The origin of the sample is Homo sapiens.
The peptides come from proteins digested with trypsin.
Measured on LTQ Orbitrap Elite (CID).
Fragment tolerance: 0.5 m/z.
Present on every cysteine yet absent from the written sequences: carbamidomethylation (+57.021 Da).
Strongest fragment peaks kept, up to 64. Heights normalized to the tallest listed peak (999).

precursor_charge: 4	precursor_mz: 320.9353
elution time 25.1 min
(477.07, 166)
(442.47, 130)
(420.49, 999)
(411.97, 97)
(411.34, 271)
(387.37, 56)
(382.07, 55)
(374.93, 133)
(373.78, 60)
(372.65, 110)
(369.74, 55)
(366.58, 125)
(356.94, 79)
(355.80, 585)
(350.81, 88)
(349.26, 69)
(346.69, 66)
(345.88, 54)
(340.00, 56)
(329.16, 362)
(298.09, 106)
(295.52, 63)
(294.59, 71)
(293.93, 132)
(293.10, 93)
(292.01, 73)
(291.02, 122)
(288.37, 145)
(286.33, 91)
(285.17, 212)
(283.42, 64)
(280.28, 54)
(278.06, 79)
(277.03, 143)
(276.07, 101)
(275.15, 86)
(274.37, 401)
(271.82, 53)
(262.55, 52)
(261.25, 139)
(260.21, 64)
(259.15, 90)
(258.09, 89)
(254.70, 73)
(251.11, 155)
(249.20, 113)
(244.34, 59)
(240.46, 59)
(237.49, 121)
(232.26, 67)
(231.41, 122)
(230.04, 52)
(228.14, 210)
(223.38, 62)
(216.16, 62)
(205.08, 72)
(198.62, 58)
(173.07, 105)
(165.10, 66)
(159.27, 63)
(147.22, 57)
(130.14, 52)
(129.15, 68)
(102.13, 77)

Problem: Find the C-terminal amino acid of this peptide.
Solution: The residue is arginine (R).

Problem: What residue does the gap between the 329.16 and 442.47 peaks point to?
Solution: That is a gap of 113.31, so it matches leucine or isoleucine (L/I) (residue mass 113.08).

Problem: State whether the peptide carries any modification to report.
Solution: Modifications to report: none.

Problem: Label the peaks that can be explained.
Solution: a1 at 129.15, b2 at 228.14, b3 at 329.16, b6(2+) at 350.81, y5(2+) at 355.80, y6(2+) at 420.49, b4 at 442.47, y7(2+) at 477.07

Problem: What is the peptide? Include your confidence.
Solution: RATLEEHLRR
Posterior probability: 98%

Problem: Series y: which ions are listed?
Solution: y5, y6 and y7.

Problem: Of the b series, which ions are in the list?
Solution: b2, b3, b4 and b6.

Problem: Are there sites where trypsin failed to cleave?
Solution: The missed-cleavage count is 2, with no cut after R1 and R9.

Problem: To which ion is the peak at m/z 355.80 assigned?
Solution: m/z 355.80 is labelled y5(2+), which refers to the last 5 residues (EHLRR), charge 2+.